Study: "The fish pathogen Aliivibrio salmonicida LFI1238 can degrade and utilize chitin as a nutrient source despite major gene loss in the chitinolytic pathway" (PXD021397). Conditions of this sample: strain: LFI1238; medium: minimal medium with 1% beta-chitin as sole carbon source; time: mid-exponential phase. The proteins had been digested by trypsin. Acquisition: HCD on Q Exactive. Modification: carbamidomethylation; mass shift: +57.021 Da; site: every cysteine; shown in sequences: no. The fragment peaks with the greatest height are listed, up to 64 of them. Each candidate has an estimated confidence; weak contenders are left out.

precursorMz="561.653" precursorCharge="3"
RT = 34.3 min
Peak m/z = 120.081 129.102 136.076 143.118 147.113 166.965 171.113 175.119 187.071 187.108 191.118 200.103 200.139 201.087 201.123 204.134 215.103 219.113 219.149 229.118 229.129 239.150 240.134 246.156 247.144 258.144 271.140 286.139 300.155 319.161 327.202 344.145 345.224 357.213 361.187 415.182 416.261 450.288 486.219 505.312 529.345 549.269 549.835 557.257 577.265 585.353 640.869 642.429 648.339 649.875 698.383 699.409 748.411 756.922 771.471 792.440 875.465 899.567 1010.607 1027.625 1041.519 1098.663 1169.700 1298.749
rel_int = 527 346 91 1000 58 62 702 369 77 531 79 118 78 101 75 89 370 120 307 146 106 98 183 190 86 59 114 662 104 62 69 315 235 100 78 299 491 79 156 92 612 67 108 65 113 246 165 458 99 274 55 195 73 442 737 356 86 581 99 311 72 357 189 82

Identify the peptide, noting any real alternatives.
VADVEAAQKEILAVAR
Est. probability: 0.99

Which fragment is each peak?
143.118 a2; 171.113 b2; 175.119 y1; 187.071 internal-AD; 187.108 internal-DV-28; 200.103 internal-AQ; 201.087 internal-EA; 201.123 internal-VE-28; 215.103 internal-DV; 229.118 internal-VE; 229.129 y2-17; 246.156 y2; 258.144 a3; 271.140 internal-AAQ; 286.139 b3; 300.155 internal-VEA; 344.145 internal-DVE; 345.224 y3; 415.182 internal-ADVE; 416.261 y4; 450.288 y8^2; 505.312 y9-18^2; 529.345 y5; 549.835 y10^2; 585.353 y11^2; 640.869 y12-18^2; 642.429 y6; 649.875 y12^2; 699.409 y13^2; 748.411 y14-17^2; 756.922 y14^2; 771.471 y7; 792.440 y15^2; 899.567 y8; 1010.607 y9-17; 1027.625 y9; 1041.519 b10; 1098.663 y10; 1169.700 y11; 1298.749 y12

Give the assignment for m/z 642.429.
m/z 642.429 is y6: the last 6 residues (ILAVAR), charge 1+.

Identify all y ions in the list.
y1, y2, y3, y4, y5, y6, y7, y8, y9, y10, y11, y12, y13, y14 and y15.

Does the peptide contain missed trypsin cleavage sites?
Missed cleavage count: 1; located after K9.